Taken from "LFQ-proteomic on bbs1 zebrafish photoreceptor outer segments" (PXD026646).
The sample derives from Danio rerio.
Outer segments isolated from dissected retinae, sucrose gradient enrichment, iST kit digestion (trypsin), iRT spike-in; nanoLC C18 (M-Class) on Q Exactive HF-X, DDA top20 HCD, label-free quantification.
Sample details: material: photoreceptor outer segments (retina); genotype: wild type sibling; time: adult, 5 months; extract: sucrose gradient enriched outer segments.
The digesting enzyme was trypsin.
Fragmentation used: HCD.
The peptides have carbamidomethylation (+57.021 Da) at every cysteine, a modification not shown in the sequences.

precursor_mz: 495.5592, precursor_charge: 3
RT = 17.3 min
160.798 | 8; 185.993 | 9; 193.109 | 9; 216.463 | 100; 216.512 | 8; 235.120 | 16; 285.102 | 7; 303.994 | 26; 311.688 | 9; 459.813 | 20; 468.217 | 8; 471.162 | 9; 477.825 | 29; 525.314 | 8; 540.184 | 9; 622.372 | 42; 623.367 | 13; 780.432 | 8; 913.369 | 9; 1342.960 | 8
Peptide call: HM[Oxidation]ADSM[Oxidation]GTPHLQK
Confidence: probable
Calculated mass: 1483.6548 Da | Mass error: +0.7 ppm | Share of listed intensity explained: 26% | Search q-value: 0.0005 | Protein's organism: Danio rerio | Measured neutral mass: 1483.656 Da
Peak assignments: [(525.31, "y4"), (622.37, "y5"), (311.69, "y5++"), (780.43, "y7"), (285.10, "b2"), (471.16, "b4"), (540.18, "b5-H2O")]